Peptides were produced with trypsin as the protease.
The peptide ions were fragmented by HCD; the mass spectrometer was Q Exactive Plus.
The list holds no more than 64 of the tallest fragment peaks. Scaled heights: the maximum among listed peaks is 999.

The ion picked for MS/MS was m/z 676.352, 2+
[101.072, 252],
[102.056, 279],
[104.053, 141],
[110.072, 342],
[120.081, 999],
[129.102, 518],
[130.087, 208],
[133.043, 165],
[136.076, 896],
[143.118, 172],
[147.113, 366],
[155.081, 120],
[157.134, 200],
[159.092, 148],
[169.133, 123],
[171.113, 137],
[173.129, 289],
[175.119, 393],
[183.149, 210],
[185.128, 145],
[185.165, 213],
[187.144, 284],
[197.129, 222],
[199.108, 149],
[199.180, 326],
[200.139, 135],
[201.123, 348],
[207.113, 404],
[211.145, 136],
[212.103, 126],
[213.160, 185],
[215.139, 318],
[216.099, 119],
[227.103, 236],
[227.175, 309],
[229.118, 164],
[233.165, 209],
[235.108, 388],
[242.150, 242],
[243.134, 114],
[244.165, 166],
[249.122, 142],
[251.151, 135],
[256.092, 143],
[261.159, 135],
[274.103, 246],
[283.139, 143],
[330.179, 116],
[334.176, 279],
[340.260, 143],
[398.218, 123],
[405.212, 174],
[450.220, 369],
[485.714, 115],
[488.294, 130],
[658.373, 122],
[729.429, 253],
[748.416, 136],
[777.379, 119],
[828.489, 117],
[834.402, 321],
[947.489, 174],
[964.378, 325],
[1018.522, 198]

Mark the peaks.
147.113	y1
777.379	y7
834.402	y8
947.489	y9
1018.522	y10
235.108	b2
334.176	b3
405.212	b4
129.102	y1-H2O
130.087	y1-NH3
200.139	y2-H2O
201.123	y2-NH3
207.113	a2
242.150	int. ALG
102.056	E immonium
104.053	M immonium
120.081	F immonium

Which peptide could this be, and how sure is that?
SFVALGGMEELAK, probability 99%

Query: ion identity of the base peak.
For m/z 120.081, the assignment is F immonium: the immonium ion of phenylalanine.

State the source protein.
Uncharacterized protein (GL50803_0027896, A0A644FD57, Giardia intestinalis), residues 114 to 126.

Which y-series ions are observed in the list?
y1, y7, y8, y9 and y10.

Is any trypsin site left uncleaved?
None were missed.